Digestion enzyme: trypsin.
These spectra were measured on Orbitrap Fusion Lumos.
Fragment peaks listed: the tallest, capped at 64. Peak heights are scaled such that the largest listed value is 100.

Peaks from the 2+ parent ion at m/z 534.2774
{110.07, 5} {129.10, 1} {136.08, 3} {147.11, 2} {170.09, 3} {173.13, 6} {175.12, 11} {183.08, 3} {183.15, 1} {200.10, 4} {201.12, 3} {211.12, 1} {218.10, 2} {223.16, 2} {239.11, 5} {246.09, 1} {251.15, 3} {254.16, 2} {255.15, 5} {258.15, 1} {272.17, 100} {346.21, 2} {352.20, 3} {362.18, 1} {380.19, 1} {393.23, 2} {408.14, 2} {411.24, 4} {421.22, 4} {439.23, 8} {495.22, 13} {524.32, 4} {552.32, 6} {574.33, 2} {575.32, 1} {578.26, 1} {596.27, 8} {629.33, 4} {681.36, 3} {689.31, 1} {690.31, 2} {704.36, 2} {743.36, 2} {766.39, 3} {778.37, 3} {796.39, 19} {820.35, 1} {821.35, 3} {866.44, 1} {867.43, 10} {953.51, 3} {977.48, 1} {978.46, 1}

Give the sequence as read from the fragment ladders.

In neutral form, the 2+ precursor at m/z 534.2774 has a mass of 1066.540 Da.

With water plus a proton (19.018) as the starting point, the y ladder from the C-terminus reads:
y1 175.12: +156.10 = R
y2 272.17: +97.05 = P
y(n) 629.33: +357.16 = residues left unassigned
y(n) 766.39: +137.06 = H
y(n) 867.43: +101.04 = T
From: last y ion; to: whole peptide (MH+); difference: 200.12 = a mass that would fit L/I + S, or T + V

Reading from the N-terminal end, the b series starts at a proton (1.007):
b2 201.12: +200.11 = a mass that would fit L/I + S, or T + V
b4 439.23: +238.11 = a mass that would fit H + T
b5 552.32: +113.09 = L/I
b6 681.36: +129.04 = E
b7 796.39: +115.03 = D
From the last b ion to the whole peptide (MH+, less water): 253.15 = a mass that would fit P + R

Together the steps give {200.11}THLEDPR, with each open stretch written as its mass. Leu and Ile weigh the same, so both are written L.

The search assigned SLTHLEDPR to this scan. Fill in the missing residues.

Gap 200.11 -> SL (200.116)
Its calculated mass is 1066.541 Da, and the precursor gives 1066.540.

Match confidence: 0.99
Ion assignments: H immonium at 110.07, a2 at 173.13, y1 at 175.12, b2 at 201.12, internal TH-CO at 211.12, internal HL-CO at 223.16, internal TH at 239.11, internal HL at 251.15, y2-H2O at 254.16, y2-NH3 at 255.15, y2 at 272.17, internal LTH at 352.20, internal HLE-H2O at 362.18, internal HLE at 380.19, a4 at 411.24, b4-H2O at 421.22, b4 at 439.23, internal HLED at 495.22, a5 at 524.32, b5 at 552.32, y5 at 629.33, b6 at 681.36, y6 at 766.39, b7-H2O at 778.37, b7 at 796.39, y7 at 867.43